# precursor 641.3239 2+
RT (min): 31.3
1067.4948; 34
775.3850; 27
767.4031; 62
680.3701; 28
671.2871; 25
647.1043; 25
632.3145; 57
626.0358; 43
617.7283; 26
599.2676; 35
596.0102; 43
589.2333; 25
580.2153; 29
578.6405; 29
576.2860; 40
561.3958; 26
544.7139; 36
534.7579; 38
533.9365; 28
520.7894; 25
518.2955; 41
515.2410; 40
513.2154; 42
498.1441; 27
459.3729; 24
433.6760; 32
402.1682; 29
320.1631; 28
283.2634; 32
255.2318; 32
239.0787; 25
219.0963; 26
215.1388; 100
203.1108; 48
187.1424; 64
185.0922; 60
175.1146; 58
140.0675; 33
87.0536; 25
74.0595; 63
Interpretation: LTGNESYATVAR
Confidence: 90%
Elemental formula: C54H88N16O20
Bond coverage: 3 of 11
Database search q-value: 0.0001
From protein: Thioredoxin domain protein (HFX_1748, I3R5E4)
Location: 292-303
Protein's organism: Haloferax mediterranei
Annotated peaks:
ion	m/z
y6	680.37
y7	767.40
y10	1067.49
b2	215.14
b5	515.24
a2	187.14
prec-18(2+)	632.31
T immonium	74.06
N immonium	87.05

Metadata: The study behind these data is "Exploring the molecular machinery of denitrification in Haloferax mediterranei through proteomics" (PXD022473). Source organism: Haloferax mediterranei ATCC 33500. Digested with trypsin. How were the ions fragmented? By CID.